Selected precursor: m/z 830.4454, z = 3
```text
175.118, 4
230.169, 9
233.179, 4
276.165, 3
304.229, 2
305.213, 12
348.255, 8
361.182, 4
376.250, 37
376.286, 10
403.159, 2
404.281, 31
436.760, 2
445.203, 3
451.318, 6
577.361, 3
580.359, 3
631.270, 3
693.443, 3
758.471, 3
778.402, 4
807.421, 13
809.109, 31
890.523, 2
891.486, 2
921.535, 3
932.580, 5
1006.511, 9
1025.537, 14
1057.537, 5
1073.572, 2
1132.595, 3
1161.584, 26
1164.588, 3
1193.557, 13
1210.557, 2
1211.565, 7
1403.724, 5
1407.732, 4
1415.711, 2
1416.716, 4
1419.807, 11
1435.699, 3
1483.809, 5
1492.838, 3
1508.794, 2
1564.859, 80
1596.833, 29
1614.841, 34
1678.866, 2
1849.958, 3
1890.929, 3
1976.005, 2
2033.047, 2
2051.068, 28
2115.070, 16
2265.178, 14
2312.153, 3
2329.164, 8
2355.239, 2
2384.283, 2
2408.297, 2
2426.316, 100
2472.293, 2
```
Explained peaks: {"305.21": "tag ion", "348.26": "a1", "376.25": "b1", "451.32": "y1", "580.36": "y2", "693.44": "y3", "778.40": "b4", "809.11": "p-CH4SO(3+)", "891.49": "b5", "932.58": "y5-CH4SO", "1006.51": "b6", "1025.54": "y15-CH4SO(2+)", "1057.54": "y15(2+)", "1164.59": "b8", "1419.81": "y10-CH4SO", "1483.81": "y10"}
Top hit: (tmtpro)-APSW(diox)IDTGLSEM(ox)RLEK(tmtpro), 40%

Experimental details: Source organism: Mus musculus. Sample conditions: strain: C57BL/6J; genotype: wild type; mixed in run: ages 6, 15, 24 and 30 months. For digestion, trypsin was used. Instrument = Orbitrap Fusion Lumos.